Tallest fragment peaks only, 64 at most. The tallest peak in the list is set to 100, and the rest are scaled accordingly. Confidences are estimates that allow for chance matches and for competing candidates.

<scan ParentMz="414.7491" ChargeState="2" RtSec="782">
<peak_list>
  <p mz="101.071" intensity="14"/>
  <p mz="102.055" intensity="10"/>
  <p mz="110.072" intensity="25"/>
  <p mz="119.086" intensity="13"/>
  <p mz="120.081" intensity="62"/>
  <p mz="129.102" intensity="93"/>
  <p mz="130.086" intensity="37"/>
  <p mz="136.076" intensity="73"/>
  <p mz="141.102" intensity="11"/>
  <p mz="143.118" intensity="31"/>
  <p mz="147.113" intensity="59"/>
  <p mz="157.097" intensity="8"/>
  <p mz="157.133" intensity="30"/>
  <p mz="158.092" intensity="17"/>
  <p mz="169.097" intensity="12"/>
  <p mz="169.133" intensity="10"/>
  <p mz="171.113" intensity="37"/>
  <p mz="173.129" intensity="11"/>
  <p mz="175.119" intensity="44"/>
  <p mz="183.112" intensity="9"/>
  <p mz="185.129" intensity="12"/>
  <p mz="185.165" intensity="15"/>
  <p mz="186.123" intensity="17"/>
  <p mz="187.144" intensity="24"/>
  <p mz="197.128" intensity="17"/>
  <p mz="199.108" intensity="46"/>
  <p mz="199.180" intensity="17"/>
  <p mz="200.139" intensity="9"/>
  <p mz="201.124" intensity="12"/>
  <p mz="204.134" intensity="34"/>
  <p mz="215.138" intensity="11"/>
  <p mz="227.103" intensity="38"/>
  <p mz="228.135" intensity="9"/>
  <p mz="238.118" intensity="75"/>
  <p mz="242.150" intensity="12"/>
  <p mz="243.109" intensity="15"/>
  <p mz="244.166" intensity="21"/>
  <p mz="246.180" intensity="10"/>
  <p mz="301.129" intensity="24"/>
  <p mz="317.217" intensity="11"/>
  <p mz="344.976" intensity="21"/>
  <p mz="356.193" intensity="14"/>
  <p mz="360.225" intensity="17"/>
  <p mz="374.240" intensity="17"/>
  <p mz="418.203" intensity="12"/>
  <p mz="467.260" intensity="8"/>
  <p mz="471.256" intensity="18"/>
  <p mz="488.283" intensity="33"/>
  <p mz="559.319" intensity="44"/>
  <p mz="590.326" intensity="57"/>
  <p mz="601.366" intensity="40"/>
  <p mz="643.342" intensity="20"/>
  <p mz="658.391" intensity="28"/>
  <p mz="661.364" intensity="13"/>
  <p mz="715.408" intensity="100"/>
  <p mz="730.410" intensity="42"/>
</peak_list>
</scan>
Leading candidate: LGGIGGGIGK
Estimated probability: 95%
PTMs: none
Chemical formula: C36H65N11O11
Theoretical neutral mass: 827.4865 Da
Share of listed intensity explained: 38%
Backbone bonds with an ion: 8 of 9
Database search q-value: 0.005
Source protein: Transmembrane protein, putative (25483129, G8A2F4)
Neutral mass: 827.484 Da
Assignments:
147.113 → y1
204.134 → y2
317.217 → y3
374.240 → y4
488.283 → y6
601.366 → y7
658.391 → y8
715.408 → y9
171.113 → b2
228.135 → b3
129.102 → y1-18
130.086 → y1-17
186.123 → y2-18
471.256 → y6-17
143.118 → a2
200.139 → a3

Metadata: Taxonomy: Medicago x varia. Cleaved with trypsin.